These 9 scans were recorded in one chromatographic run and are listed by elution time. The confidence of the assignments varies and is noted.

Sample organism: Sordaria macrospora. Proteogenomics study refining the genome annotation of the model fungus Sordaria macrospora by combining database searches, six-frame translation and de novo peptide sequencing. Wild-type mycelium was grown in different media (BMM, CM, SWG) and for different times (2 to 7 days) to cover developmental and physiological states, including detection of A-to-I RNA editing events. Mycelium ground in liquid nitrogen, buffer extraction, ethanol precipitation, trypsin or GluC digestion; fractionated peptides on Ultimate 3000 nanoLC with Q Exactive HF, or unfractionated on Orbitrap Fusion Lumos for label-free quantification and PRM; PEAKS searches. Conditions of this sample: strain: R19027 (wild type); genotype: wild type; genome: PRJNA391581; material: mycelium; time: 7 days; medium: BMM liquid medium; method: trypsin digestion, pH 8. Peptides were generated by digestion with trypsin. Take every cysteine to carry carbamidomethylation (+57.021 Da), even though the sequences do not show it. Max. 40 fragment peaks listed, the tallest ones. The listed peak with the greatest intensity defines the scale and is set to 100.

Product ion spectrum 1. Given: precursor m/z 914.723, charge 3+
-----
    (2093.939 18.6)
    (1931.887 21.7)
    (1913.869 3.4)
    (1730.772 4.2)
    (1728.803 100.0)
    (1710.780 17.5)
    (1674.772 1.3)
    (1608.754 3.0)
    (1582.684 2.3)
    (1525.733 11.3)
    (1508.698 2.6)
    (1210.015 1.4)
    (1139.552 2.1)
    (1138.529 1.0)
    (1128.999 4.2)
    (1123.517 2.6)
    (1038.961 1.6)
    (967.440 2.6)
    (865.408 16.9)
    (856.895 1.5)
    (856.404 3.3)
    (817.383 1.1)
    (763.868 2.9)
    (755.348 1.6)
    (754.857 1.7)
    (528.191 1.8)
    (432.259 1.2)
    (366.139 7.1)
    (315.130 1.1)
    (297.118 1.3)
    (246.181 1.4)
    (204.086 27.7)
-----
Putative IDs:
  EGQYKAN[Glycan:HexNAc2Hex5]SSEWVK (0.90)
Matched intensity: 71% | Source protein: Nuclease S1 (SMACR_01596, A0A8S8ZWP7) | Precursor neutral mass: 2741.147 Da | Order not shown by the fragments: E1-Q3, Y4-E10, V12-K13
Fragment matches: 204.086 HexNAc oxonium; 246.181 y2; 297.118 b3-18; 315.130 b3; 366.139 HexHexNAc oxonium; 432.259 y3; 528.191 Hex2HexNAc oxonium; 1525.733 Y0; 1728.803 Y1; 1931.887 Y2; 2093.939 Y3

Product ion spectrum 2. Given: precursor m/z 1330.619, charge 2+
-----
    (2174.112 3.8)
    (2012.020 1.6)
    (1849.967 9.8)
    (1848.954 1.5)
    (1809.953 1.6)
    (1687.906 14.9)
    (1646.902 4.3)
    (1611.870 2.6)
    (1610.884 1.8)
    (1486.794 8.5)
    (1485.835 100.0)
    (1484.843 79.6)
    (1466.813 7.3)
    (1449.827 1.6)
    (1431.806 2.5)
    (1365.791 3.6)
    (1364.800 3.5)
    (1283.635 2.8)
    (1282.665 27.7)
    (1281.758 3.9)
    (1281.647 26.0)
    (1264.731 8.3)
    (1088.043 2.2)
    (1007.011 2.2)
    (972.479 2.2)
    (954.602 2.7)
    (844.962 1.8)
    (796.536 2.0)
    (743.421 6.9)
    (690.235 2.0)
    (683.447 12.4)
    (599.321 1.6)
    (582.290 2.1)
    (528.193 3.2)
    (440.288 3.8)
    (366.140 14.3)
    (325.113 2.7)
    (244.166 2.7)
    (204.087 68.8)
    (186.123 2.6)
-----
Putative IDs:
  NVN[Glycan:HexNAc2Hex6]GTLPLTKPK (0.90)
Matched intensity: 72% | Source protein: beta-glucosidase (SMACR_03290, A0A8S9A298) | Precursor neutral mass: 2659.223 Da | Order not shown by the fragments: N1-N3, G4-T5, P7-K10, P11-K12
Fragment matches: 186.123 a2; 204.087 HexNAc oxonium; 244.166 y2; 366.140 HexHexNAc oxonium; 440.288 y8-18(2+); 528.193 Hex2HexNAc oxonium; 582.290 b6-17; 599.321 b6; 683.447 y6; 796.536 y7; 954.602 y9; 1281.758 Y0; 1484.843 Y1; 1485.835 Y1 M+1; 1687.906 Y2; 1849.967 Y3; 2012.020 Y4

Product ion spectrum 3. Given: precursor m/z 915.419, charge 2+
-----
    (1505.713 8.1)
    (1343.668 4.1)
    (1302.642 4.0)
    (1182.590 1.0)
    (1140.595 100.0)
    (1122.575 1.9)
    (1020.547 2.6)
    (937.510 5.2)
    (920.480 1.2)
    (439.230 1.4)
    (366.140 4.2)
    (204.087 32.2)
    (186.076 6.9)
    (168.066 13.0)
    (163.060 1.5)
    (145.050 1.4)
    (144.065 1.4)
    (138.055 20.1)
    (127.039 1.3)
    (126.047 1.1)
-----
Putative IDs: unidentified
Precursor neutral mass: 1828.823 Da

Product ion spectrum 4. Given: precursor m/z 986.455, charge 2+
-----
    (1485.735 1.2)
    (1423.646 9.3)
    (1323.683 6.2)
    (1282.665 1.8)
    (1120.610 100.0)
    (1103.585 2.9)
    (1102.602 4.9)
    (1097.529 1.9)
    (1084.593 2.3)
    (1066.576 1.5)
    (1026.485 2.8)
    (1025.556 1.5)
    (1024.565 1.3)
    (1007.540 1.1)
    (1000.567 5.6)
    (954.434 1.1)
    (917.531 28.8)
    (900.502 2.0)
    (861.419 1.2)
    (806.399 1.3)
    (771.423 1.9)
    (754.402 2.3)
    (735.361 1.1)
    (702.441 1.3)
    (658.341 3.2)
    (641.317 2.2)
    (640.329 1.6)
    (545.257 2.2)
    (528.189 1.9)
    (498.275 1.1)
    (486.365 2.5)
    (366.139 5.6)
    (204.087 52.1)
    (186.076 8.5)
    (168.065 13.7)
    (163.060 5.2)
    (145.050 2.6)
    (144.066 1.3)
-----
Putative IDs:
  N[Glycan:HexNAc2Hex4]TTDLILK (0.90)
Matched intensity: 82% | Source protein: Tyrosinase copper-binding domain-containing protein (SMACR_06078, A0A8S8ZSZ5) | Precursor neutral mass: 1970.895 Da | Order not shown by the fragments: N1-T2, T3-D4
Fragment matches: 144.066 HexNAc fragment oxonium; 168.065 HexNAc-2H2O oxonium; 186.076 HexNAc-H2O oxonium; 204.087 HexNAc oxonium; 366.139 HexHexNAc oxonium; 486.365 y4; 528.189 Hex2HexNAc oxonium; 545.257 b5; 640.329 b6-18; 641.317 b6-17; 658.341 b6; 702.441 y6; 754.402 b7-17; 771.423 b7; 917.531 Y0; 1120.610 Y1; 1323.683 Y2; 1485.735 Y3

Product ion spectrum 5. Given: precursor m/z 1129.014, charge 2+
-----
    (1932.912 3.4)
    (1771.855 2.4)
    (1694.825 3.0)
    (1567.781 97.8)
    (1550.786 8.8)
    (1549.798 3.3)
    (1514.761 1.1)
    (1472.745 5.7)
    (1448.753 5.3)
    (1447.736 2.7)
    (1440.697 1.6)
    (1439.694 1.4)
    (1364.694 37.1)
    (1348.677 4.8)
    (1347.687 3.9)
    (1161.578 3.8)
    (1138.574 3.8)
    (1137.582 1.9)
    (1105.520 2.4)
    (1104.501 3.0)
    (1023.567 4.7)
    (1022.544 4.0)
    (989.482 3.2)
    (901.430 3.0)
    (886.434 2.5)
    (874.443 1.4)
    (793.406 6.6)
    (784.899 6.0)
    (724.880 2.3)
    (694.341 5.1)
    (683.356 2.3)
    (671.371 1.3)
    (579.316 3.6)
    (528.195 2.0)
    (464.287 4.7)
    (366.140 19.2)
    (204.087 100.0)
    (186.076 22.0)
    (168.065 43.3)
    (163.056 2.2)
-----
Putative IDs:
  LN[Glycan:HexNAc2Hex3]DTKVDDFLGK (0.90)
Matched intensity: 82% | Source protein: Beta-hexosaminidase (SMACR_04610, A0A8S9A4X4) | Precursor neutral mass: 2256.013 Da | Order not shown by the fragments: L1-N2, T4-K5, F9-L10, G11-K12
Fragment matches: 168.065 HexNAc-2H2O oxonium; 186.076 HexNAc-H2O oxonium; 204.087 HexNAc oxonium; 366.140 HexHexNAc oxonium; 464.287 y4; 528.195 Hex2HexNAc oxonium; 579.316 y5; 671.371 b6; 694.341 y6; 793.406 y7; 901.430 b8; 1022.544 y9; 1137.582 y10; 1161.578 b10; 1364.694 Y0; 1567.781 Y1; 1932.912 Y3

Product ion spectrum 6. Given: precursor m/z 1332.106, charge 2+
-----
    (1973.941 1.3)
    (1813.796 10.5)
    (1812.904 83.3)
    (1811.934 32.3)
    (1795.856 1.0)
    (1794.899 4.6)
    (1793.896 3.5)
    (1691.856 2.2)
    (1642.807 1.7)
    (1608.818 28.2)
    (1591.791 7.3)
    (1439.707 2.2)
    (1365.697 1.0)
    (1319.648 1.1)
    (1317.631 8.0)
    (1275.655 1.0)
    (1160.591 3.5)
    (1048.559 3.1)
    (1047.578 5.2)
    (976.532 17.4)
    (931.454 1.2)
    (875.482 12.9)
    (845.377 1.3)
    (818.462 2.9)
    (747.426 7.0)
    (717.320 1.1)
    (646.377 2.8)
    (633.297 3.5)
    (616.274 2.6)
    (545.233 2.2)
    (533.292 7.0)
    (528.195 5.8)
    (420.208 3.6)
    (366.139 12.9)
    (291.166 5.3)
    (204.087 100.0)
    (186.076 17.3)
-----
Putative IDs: not identified
Precursor neutral mass: 2662.197 Da

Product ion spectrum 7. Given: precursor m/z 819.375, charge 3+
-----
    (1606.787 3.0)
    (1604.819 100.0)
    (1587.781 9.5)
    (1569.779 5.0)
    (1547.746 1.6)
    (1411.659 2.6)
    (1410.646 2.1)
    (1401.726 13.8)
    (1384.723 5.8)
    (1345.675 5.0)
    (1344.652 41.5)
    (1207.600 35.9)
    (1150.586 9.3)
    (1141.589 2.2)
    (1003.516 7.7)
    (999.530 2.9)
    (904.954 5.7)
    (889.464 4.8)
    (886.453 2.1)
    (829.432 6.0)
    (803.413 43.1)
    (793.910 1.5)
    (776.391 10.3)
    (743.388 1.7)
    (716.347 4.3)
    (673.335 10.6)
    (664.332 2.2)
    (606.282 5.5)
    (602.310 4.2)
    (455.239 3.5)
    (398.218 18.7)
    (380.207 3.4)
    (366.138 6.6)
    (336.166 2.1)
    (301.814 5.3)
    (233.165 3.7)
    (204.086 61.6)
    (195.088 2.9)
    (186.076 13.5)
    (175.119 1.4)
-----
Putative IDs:
  FIHGFNLGLGGN[Glycan:HexNAc2Hex4]R (0.90)
Matched intensity: 53% | Source protein: Glycoside hydrolase family 79 protein (SMACR_00213, A0A8S9A5L5) | Precursor neutral mass: 2455.103 Da | Order not shown by the fragments: F1-I2, G10-N12
Fragment matches: 175.119 y1; 186.076 HexNAc-H2O oxonium; 195.088 internal HG; 204.086 HexNAc oxonium; 233.165 a2; 366.138 HexHexNAc oxonium; 380.207 b3-18; 398.218 b3; 455.239 b4; 602.310 b5; 716.347 b6; 829.432 b7; 886.453 b8; 999.530 b9; 1141.589 y11; 1401.726 Y0; 1604.819 Y1

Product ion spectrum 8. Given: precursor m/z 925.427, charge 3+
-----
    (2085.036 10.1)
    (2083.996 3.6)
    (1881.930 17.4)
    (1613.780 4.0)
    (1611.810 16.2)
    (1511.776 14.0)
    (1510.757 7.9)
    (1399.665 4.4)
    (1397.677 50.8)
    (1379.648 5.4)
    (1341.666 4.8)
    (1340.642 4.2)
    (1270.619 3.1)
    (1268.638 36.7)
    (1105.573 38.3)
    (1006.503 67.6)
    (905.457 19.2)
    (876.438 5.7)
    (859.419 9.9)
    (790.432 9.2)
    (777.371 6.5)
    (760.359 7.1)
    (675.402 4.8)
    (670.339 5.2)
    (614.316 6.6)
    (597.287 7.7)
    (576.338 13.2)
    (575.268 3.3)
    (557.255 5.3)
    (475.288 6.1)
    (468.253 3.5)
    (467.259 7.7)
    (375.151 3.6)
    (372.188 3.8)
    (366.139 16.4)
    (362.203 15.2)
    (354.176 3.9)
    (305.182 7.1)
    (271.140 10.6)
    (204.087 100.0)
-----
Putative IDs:
  GN[Glycan:HexNAc2Hex3]VTIEYVTDDVTIGSAK (0.90)
Matched intensity: 89% | Source protein: Peptidase A1 domain-containing protein (SMACR_03889, A0A8S8ZQ20) | Precursor neutral mass: 2773.259 Da | Order not shown by the fragments: G1-V3, S16-K18
Fragment matches: 204.087 HexNAc oxonium; 271.140 b3; 305.182 y3; 354.176 b4-18; 362.203 y4; 366.139 HexHexNAc oxonium; 372.188 b4; 467.259 b5-18; 475.288 y5; 576.338 y6; 597.287 b6-17; 614.316 b6; 675.402 y7; 760.359 b7-17; 777.371 b7; 790.432 y8; 859.419 b8-17; 876.438 b8; 905.457 y9; 1006.503 y10; 1105.573 y11; 1268.638 y12; 1397.677 y13; 1510.757 y14; 1611.810 y15; 1881.930 Y0; 2085.036 Y1

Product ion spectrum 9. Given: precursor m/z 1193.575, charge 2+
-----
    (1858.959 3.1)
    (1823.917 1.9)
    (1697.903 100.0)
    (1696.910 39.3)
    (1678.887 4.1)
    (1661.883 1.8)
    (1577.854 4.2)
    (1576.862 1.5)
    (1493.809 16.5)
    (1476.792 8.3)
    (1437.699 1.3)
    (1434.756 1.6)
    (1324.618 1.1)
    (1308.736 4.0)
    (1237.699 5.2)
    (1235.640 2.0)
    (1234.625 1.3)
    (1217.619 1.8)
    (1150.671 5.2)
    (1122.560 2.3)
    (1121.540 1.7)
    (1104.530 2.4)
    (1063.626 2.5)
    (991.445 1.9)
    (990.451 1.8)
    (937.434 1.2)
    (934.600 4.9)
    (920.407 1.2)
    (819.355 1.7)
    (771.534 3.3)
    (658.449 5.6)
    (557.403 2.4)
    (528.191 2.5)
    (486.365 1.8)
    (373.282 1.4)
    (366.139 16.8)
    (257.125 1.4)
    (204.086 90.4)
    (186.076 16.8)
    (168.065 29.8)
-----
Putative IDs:
  AN[Glycan:HexNAc2Hex3]ASSEYLTALLIK (0.90)
Matched intensity: 67% | Source protein: Alkaline phosphatase (SMACR_01952, A0A8S8ZLL2) | Precursor neutral mass: 2385.135 Da | Order not shown by the fragments: A1-N2, I13-K14
Fragment matches: 168.065 HexNAc-2H2O oxonium; 186.076 HexNAc-H2O oxonium; 204.086 HexNAc oxonium; 257.125 b3; 366.139 HexHexNAc oxonium; 373.282 y3; 486.365 y4; 528.191 Hex2HexNAc oxonium; 557.403 y5; 658.449 y6; 771.534 y7; 819.355 b8-17; 920.407 b9-17; 934.600 y8; 937.434 b9; 990.451 b10-18; 991.445 b10-17; 1063.626 y9; 1104.530 b11-17; 1121.540 b11; 1150.671 y10; 1217.619 b12-17; 1234.625 b12; 1237.699 y11; 1308.736 y12; 1493.809 Y0; 1696.910 Y1